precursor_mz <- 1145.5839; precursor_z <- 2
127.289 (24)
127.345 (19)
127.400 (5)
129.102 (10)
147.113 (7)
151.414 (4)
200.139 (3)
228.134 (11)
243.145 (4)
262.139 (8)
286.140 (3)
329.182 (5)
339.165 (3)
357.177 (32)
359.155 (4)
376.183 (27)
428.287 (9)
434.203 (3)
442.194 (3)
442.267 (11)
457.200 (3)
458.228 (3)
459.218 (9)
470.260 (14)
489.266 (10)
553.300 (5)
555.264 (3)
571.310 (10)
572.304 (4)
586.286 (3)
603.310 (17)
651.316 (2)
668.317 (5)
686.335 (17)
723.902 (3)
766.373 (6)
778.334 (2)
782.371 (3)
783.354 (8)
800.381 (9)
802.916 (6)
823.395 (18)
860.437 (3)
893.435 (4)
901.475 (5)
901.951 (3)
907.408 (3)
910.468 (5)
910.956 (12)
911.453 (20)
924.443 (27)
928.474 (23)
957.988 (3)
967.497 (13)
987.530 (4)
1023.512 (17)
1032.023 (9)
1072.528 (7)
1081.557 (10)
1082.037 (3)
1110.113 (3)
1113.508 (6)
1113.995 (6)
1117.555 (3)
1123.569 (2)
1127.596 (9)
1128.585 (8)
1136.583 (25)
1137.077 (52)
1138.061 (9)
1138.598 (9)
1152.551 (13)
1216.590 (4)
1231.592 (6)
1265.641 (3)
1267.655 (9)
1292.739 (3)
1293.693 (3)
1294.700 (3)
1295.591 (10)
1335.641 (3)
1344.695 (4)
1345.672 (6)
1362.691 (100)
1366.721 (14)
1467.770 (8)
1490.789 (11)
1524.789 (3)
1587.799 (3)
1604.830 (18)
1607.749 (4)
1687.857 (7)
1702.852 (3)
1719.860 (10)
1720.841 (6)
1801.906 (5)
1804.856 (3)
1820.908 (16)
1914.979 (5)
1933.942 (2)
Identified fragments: y1 +K 147.113, y2 +D 262.139, y3 +N 376.183, y4 +I 489.266, y5 +N 603.310, y6 +Y 766.373, y7 +G 823.395, y8 +T 924.443, y9 +V 1023.512, y10 +E 1152.551, y11 +I 1265.641, y12 +P 1362.691, y13 +K 1490.789, y14 +N 1604.830, y14++ 802.916, y15 +N(deam) 1719.860, y15++ 860.437, y16 +T 1820.908, y16++ 910.956, y17++ +I 967.497, y18++ +E 1032.023, y19++ +V 1081.557, b3 +AGV 228.134, b4 +E 357.177, b5 +I 470.260, b6 +T 571.310, b7 +N(deam) 686.335, b8 +N 800.381, b9 +K 928.474, b11 +PI 1138.598, b12 +E 1267.655, b13 +V 1366.721, b14 +T 1467.770, b15 +G 1524.789, b16 +Y 1687.857, b17 +N 1801.906, b18 +I 1914.979, b18++ 957.988, b20++ +ND 1072.528, y1-H2O 129.102, y3-NH3 359.155, y5-NH3 586.286, y8-NH3 907.408, y12-H2O 1344.695, y12-NH3 1345.672, y14-NH3 1587.799, y16-H2O++ 901.951, b4-H2O 339.165, b6-H2O 553.300, b7-H2O 668.317, b8-H2O 782.371, b8-NH3 783.354, b9-H2O 910.468, b9-NH3 911.453, a3 200.139, a4 329.182, a5 442.267, p-H2O++ 1136.583, p-NH3++ 1137.077, NK internal 243.145, GVE internal 286.140, TN(deam)NK internal 459.218
Best hit: AGVEITN(deam)NKPIEVTGYNINDK
Chance of being right: 99%
Formula: C99H160N26O36 | Monoisotopic mass: 2289.1489 Da | Precursor mass error: +1.9 ppm | Backbone bonds with an ion: 19 of 20 | Residues the ladder does not order: A1-G2

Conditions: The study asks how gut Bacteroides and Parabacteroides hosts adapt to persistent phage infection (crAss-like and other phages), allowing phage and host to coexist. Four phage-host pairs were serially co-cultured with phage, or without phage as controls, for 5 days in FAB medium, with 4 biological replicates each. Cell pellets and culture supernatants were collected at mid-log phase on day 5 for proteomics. enzyme=trypsin. How were the spectra acquired? On Orbitrap Exploris 480, using HCD.